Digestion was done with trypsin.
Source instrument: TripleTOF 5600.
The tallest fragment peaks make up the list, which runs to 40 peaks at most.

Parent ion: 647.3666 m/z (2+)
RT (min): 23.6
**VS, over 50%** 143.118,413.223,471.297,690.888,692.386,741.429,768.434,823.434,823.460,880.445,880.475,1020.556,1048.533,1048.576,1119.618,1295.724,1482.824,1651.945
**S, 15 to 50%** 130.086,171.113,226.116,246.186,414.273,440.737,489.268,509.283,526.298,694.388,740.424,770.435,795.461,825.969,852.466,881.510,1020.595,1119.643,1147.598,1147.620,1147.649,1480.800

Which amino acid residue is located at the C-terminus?
Lysine, K.

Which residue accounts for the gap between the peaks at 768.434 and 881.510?
The interval measures 113.076 and matches leucine or isoleucine (L/I), residue mass 113.084.

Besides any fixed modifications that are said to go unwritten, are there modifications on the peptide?
Negative.

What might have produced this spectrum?
GAQRLPAEGPAVK
Est. probability: 99%

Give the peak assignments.
130.086: y1-NH3
413.223: b4
414.273: y4
440.737: b9²⁺
471.297: y5
489.268: b10²⁺
509.283: b5-NH3
694.388: b7
768.434: y8
823.434: b8
852.466: a9
880.475: b9
881.510: y9
1020.556: a11
1020.595: y10-NH3
1048.533: b11
1147.620: b12
1147.649: y11-H2O

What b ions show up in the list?
b4, b7, b8, b9, b10, b11 and b12.

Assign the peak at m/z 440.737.
The annotation at m/z 440.737 is b9²⁺, which stands for the first 9 residues (GAQRLPAEG), charge 2+.